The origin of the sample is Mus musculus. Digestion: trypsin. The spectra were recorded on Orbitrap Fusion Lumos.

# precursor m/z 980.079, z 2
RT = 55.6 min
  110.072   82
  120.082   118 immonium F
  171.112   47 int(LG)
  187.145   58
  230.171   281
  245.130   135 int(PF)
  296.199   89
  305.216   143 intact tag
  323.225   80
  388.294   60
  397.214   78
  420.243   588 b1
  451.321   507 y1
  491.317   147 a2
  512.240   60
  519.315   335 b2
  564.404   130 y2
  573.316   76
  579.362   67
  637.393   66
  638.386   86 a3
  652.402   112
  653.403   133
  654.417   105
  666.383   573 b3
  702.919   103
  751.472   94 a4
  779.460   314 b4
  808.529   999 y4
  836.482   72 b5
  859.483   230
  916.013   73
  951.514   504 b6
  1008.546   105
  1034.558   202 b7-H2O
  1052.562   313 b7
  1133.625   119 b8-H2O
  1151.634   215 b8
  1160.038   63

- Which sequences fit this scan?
  [+304.2071]-DVFLGDTVPFIK[+304.2071]
P(correct): 0.99
Other possibilities: n/a

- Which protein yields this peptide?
  PDZ domain-containing protein 8 (Pdzd8, B9EJ80), residues 146 to 157.

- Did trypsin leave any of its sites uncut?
  No.

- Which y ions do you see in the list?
  y1, y2 and y4.